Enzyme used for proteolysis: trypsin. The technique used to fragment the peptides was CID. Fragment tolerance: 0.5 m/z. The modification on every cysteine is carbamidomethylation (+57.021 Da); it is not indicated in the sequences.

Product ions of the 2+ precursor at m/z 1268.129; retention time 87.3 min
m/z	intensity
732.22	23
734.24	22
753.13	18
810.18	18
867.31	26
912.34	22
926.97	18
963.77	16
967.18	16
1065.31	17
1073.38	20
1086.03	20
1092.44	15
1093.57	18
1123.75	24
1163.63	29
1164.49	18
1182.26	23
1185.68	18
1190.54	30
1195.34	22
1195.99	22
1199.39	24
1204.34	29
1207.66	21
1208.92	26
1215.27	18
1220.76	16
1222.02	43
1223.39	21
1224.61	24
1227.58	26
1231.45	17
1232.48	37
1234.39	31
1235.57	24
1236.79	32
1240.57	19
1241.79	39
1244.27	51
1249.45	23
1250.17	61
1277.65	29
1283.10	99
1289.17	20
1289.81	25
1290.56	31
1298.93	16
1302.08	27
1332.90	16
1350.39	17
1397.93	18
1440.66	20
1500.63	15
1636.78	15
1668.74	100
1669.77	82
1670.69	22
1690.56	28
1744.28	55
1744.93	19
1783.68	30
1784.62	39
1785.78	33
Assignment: GVYAFTLDPMYGEFVLTQENIK
Probability correct: 0.90
Chemical formula: C118H175N25O35S
Annotation: 732.22: y6+, 734.24: b7-H2O+, 867.31: b8+, 1220.76: y10+, 1240.57: b11-H2O+, 1277.65: y11+, 1440.66: y12+, 1668.74: y14+, 1669.77: y14+ M+1, 1690.56: b15+, 1783.68: y15+, 1784.62: y15+ M+1